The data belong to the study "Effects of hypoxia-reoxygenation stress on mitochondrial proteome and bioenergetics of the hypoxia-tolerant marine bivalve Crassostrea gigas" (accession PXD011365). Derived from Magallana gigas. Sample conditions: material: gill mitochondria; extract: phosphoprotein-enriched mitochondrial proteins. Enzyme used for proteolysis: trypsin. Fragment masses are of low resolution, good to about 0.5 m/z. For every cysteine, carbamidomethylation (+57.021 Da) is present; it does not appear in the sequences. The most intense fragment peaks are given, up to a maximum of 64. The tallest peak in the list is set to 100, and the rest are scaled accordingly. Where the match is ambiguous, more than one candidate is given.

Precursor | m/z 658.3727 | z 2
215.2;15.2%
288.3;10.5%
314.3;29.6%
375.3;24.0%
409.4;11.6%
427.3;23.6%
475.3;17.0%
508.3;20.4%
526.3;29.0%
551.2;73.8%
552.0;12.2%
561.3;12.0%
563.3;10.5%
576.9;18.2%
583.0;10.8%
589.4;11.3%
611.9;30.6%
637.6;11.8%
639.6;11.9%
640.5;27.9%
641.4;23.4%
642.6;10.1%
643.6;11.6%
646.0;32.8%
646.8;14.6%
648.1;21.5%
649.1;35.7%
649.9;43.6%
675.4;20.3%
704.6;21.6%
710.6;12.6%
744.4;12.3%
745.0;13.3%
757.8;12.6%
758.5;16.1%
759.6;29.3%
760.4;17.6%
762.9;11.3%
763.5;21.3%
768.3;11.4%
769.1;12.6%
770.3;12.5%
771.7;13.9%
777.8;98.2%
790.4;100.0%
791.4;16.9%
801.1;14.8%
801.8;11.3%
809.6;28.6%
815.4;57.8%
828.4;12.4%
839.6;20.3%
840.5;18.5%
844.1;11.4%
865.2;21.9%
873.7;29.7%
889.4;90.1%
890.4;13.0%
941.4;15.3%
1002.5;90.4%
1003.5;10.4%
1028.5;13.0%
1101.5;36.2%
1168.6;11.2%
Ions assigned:
ion	m/z
y6	790.4
y8	1002.5
y7	889.4
y9^2+	551.2
y9	1101.5
precursor-H2O^2+	649.1
b3	314.3
b5	526.3
y3	375.3
b4	427.3
b5-H2O	508.3
y5	675.4
y6 isotope	791.4
b8	941.4
b2	215.2
y7 isotope	890.4
b9	1028.5
y4	561.3
b4-H2O	409.4
y2	288.3
y8 isotope	1003.5
Likeliest peptide: TLVLVDNWSIR
Chance of being right: 0.99
Other contenders: n/a
Molecular formula: C60H98N16O17 | Theoretical neutral mass: 1314.7296 Da | Precursor error: +1.0 ppm | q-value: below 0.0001 | Protein's organism: Magallana gigas | Neutral mass: 1314.731 Da | Order taken from the database: T1-L2, I10-R11